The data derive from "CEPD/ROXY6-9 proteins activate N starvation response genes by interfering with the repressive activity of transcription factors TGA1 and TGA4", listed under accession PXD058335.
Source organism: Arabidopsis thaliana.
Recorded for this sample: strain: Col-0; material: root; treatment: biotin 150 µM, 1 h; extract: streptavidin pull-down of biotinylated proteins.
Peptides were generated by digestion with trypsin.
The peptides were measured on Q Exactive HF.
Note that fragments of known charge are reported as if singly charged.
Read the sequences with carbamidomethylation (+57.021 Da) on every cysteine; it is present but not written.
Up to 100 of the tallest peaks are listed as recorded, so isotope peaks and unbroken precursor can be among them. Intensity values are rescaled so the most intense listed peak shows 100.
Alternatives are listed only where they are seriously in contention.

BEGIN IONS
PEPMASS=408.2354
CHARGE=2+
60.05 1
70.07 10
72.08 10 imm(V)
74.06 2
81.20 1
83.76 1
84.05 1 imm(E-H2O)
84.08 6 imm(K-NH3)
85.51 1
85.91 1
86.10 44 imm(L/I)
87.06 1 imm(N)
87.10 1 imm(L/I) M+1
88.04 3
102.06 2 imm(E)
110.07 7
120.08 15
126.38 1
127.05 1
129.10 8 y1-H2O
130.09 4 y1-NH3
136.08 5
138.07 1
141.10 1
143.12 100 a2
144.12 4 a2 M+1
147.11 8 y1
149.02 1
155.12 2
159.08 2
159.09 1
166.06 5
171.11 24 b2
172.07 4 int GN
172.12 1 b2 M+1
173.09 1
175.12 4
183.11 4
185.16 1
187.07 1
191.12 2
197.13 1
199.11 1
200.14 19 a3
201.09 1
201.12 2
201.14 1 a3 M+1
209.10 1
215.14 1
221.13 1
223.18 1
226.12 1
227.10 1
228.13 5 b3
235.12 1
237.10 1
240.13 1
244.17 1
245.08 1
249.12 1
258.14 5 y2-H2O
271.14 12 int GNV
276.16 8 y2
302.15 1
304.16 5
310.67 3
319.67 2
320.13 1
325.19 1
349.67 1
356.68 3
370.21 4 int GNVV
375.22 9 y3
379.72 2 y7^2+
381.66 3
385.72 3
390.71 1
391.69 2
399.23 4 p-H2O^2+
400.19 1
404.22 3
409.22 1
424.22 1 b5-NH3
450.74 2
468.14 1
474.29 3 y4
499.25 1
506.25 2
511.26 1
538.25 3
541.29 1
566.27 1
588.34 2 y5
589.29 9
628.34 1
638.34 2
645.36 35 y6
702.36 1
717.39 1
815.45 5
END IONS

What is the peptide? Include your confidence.
GLGNVVEK, 99%

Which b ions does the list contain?
b2 and b3.

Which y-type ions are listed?
y1, y2, y3, y4, y5, y6 and y7.